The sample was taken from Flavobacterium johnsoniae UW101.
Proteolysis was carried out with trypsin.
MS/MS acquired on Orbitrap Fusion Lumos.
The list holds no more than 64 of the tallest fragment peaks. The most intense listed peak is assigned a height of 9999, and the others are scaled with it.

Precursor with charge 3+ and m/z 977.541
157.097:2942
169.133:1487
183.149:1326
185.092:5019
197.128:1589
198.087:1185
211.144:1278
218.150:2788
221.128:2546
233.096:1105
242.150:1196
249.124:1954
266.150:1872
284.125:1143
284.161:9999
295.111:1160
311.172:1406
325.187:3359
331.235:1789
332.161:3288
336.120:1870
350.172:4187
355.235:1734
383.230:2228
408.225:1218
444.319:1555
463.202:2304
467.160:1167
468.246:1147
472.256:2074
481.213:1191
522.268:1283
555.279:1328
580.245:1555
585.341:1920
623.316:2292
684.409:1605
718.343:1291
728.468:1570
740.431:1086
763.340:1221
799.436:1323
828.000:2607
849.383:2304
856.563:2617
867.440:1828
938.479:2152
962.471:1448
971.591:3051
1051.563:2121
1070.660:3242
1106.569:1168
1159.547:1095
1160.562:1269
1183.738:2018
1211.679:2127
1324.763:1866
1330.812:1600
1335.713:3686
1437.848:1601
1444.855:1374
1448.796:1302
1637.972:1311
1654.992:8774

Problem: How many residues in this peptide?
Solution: Number of residues: 27.

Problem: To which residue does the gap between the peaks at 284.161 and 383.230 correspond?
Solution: Measured gap 99.069 versus residue mass 99.068: a match to valine (V).

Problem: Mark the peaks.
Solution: 218.150: y2, 331.235: y3, 444.319: y4, 728.468: y7, 856.563: y8, 971.591: y9, 1070.660: y10, 1183.738: y11, 1330.812: y12, 1444.855: y13, 1654.992: y15, 828.000: y15++, 185.092: b2, 284.161: b3, 383.230: b4, 555.279: b6, 718.343: b7, 849.383: b8, 962.471: b9, 1637.972: y15-NH3, 266.150: b3-H2O, 1159.547: b11-H2O, 157.097: a2, 355.235: a4, 169.133: int PV-CO, 183.149: int PL-CO, 197.128: int PV, 211.144: int PL, 242.150: int LQ, 295.111: int YM, 325.187: int PLN, 336.120: int GDY, 467.160: int GDYM, 468.246: int PVVGD, 472.256: int PLNF, 585.341: int PLNFL, 684.409: int PLNFLV

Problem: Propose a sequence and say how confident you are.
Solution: SPVVGDYMLQSVPLNFLVDKNGIIIAK, 99%

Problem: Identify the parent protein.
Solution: Alkyl hydroperoxide reductase/ Thiol specific antioxidant/ Mal allergen (Fjoh_3383, A5FEG4), residues 120 to 146.

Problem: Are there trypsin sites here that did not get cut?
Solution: The missed-cleavage count is 1, with no cut after K20.